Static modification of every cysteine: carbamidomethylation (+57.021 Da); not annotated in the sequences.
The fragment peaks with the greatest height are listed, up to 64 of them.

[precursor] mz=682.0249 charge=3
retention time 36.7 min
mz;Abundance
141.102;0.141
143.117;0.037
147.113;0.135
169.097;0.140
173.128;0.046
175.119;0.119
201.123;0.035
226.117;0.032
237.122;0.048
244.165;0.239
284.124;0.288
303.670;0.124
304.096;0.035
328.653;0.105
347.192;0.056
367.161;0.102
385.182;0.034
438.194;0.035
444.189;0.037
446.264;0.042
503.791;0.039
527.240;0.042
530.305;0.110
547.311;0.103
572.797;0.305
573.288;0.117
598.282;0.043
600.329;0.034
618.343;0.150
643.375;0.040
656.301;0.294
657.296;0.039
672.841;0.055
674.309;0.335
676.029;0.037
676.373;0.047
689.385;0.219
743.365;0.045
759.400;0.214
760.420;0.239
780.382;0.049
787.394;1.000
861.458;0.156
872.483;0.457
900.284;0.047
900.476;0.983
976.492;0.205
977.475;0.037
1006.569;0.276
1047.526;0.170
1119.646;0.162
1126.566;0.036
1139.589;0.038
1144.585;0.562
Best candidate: RDTEATLLPADTAAATVAEK (99%)
Mods: none
Formula: C86H146N24O33
Calculated mass: 2043.0484 Da
Cleavages seen: 13 of 19
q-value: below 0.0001
Precursor neutral mass: 2043.053 Da
Stretches of unproven order: R1-T6, A18-E19
Peak identities: 141.102 internal PA-CO, 147.113 y1, 169.097 internal PA, 173.128 internal TV-CO, 201.123 internal TV, 284.124 internal PAD, 328.653 b6-H2O^2, 347.192 y3, 446.264 y4, 547.311 y5, 572.797 y12^2, 600.329 y6-H2O, 618.343 y6, 656.301 b6-H2O, 674.309 b6, 676.029 parent-H2O^3, 689.385 y7, 759.400 a7, 760.420 y8, 787.394 b7, 861.458 y9, 872.483 a8, 900.476 b8, 976.492 y10, 1047.526 y11, 1126.566 y12-H2O, 1144.585 y12

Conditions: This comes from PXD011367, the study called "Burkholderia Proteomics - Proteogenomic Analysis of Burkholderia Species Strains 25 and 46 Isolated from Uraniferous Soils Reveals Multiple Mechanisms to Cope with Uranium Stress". Species of origin: Burkholderia sp. H5.7(2011). Cell pellets lysed in SDS buffer with freeze-thaw and bead beating; SDS-PAGE lanes cut into four sections, in-gel trypsin digestion; nanoLC C18 60 min gradient, Q Exactive HF data-dependent MS/MS; three technical replicates. Experimental condition: strain: SRS-46; genome: SAMN08567954; material: cells; treatment: uranyl nitrate; dose: 1000 µM uranium; time: 1 day; medium: 4 M medium with 0.04% yeast extract. Protease used: trypsin.